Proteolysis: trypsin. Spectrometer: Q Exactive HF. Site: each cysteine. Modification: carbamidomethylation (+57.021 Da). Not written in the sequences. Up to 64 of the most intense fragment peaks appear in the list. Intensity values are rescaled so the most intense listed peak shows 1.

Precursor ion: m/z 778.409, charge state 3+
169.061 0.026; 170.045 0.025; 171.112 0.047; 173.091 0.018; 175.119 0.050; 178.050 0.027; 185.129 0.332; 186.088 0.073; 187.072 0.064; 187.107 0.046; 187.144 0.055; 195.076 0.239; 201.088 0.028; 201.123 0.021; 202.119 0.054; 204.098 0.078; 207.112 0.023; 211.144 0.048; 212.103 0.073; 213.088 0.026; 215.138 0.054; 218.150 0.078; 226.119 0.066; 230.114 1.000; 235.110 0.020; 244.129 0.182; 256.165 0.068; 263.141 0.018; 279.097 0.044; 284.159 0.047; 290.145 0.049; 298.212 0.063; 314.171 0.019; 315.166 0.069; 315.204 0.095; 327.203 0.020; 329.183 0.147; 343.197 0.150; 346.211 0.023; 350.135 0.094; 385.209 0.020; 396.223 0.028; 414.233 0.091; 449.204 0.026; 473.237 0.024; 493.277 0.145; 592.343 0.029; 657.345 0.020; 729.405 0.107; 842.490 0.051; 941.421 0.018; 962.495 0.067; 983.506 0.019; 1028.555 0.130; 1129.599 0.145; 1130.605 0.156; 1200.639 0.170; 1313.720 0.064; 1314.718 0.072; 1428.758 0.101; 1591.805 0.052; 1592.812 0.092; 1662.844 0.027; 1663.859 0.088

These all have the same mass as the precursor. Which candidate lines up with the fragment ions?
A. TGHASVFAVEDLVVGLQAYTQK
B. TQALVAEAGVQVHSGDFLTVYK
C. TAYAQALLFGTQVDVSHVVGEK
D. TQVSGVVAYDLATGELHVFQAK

The answer is D. Matches among the b and y ions: 0 for A, 2 for B, 1 for C and 16 for D.

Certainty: high, 99%
Annotated peaks:
169.061	int. GE-18
171.112	int. VA
173.091	int. AT
185.129	int. LA
187.072	int. GE
187.107	int. VS
201.123	y2-17
202.119	a2
207.112	int. AY-28
212.103	b2-18
213.088	b2-17
218.150	y2
226.119	int. VSG-18
230.114	b2
235.110	int. AY
244.129	int. VSG
256.165	int. GVV
279.097	int. YD
315.166	int. QVS
327.203	int. GVVA
329.183	b3
343.197	int. VSGV
346.211	y3
350.135	int. AYD
449.204	int. VAYD
473.237	b5
493.277	y4
592.343	y5
729.405	y6
842.490	y7
1028.555	y9
1129.599	y10
1130.605	y10+i
1200.639	y11
1313.720	y12
1314.718	y12+i
1428.758	y13
1591.805	y14
1592.812	y14+i
1662.844	y15